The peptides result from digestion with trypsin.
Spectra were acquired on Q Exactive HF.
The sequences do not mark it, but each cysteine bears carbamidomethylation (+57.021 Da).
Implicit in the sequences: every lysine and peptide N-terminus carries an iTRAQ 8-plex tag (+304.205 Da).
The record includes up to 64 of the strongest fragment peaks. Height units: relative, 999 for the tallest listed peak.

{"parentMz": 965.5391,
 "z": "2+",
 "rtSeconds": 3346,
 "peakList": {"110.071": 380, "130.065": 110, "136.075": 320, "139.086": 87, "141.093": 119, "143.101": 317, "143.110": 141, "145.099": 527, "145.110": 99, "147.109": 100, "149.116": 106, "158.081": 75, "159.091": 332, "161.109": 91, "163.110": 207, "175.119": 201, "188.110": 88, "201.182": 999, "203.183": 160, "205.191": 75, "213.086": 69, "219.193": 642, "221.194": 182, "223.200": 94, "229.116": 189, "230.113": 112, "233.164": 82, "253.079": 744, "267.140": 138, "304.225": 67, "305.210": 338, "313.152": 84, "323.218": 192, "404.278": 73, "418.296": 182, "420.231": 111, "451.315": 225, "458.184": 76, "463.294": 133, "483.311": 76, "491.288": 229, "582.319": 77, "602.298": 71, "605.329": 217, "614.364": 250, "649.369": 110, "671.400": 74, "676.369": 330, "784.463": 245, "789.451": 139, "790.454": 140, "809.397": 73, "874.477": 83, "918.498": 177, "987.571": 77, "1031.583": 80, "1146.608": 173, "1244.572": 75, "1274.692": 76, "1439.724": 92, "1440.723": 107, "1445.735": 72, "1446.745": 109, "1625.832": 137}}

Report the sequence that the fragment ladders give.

A precursor at m/z 965.5391 with charge 2+ means a neutral mass of 1929.064 Da.

The b-ion series, read from the N-terminus, with a start of 1.007 (one proton):
b1 491.288: +490.281 = W with the terminal +304.21
b2 605.329: +114.041 = N
b3 676.369: +71.040 = A
b4 789.451: +113.082 = L/I
b5 918.498: +129.047 = E
b6 1031.583: +113.085 = L/I
b7 1146.608: +115.025 = D
Taking water and the last b ion from MH+ leaves 765.45 = residues left unassigned

Partial sequence: WNALELD[765.45]. Each L may be isoleucine.

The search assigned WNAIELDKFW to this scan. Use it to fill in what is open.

The gap of 765.45 is K[iTRAQ8plex]FW, calculated 765.448.
Calculated mass 1929.061 Da; observed 1929.064 Da.

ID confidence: near certain
Identified fragments: {"159.091": "imm. W", "305.210": "whole tag", "463.294": "a1", "491.288": "b1", "605.329": "b2", "676.369": "b3", "784.463": "y3", "789.451": "b4", "790.454": "b4 iso1", "918.498": "b5", "1031.583": "b6", "1146.608": "b7"}